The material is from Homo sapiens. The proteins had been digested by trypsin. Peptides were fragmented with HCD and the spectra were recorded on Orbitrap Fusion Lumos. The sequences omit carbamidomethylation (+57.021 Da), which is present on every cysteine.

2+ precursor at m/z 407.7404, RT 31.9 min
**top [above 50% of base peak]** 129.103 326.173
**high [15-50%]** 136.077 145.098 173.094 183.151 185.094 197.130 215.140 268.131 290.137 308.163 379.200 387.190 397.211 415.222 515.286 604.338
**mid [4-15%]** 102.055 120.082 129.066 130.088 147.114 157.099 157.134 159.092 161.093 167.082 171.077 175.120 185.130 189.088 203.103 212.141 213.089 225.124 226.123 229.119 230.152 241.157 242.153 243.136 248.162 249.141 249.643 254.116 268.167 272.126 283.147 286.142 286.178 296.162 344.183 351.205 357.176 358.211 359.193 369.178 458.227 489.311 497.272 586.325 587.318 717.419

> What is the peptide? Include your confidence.
* PIDLQTK, 98%

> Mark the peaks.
[(129.103, "y1-H2O"), (130.088, "y1-NH3"), (147.114, "y1"), (183.151, "a2"), (230.152, "y2-H2O"), (248.162, "y2"), (308.163, "b3-H2O"), (326.173, "b3"), (358.211, "y3-H2O"), (359.193, "y3-NH3"), (458.227, "DLQT internal"), (489.311, "y4"), (586.325, "y5-H2O"), (604.338, "y5"), (717.419, "y6")]

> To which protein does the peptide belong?
Exosome complex exonuclease RRP44 (DIS3, Q9Y2L1), residues 648 to 654.

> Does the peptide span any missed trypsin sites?
No missed cleavages.